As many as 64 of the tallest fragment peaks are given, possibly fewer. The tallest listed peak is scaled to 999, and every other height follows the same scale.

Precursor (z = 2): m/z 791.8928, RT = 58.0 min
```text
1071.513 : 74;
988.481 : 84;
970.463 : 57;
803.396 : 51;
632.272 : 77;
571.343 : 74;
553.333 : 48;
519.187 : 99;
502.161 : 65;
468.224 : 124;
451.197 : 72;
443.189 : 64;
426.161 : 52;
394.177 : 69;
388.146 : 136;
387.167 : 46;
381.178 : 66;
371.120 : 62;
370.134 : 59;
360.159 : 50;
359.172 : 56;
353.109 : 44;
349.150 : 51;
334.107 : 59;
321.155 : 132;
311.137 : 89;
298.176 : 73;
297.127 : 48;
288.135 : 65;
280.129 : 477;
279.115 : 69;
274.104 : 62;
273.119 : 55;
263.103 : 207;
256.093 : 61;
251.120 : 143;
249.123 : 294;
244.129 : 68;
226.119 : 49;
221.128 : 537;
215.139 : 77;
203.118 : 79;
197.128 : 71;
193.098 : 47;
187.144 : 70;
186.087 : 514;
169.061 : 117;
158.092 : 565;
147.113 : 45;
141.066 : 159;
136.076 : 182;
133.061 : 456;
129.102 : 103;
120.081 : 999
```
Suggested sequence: NASDMIDKLTLTFN
Estimated probability: 0.99
Formula: C68H111N17O24S
Theoretical neutral mass: 1581.7709 Da
Backbone bonds with an ion: 9 of 13
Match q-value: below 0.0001
From protein: ATP synthase F(1) complex subunit gamma, mitochondrial (Atp5f1c, Q91VR2)
Protein's organism: Mus musculus
Specificity: one end was not made by the enzyme
Annotated peaks: 133.06 = y1 | 280.13 = y2 | 381.18 = y3 | 186.09 = b2 | 273.12 = b3 | 388.15 = b4 | 519.19 = b5 | 632.27 = b6 | 988.48 = b9 | 263.10 = y2-NH3 | 169.06 = b2-NH3 | 256.09 = b3-NH3 | 370.13 = b4-H2O | 371.12 = b4-NH3 | 502.16 = b5-NH3 | 970.46 = b9-H2O | 1071.51 = b10-H2O | 158.09 = a2 | 187.14 = LT-CO internal | 197.13 = LT-H2O internal | 215.14 = LT internal | 221.13 = TF-CO internal | 244.13 = DK internal | 249.12 = TF internal | 274.10 = ASD internal | 334.11 = SDM internal | 360.16 = DMI internal | 120.08 = imm. F

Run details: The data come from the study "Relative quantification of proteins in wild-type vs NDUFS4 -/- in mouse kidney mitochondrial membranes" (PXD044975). Source organism: Mus musculus. Conditions of this sample: material: kidney mitochondrial membranes; genotype: wild type; health: healthy; time: age 4-5 weeks. Digestion enzyme: trypsin. Acquired on Q Exactive HF with HCD.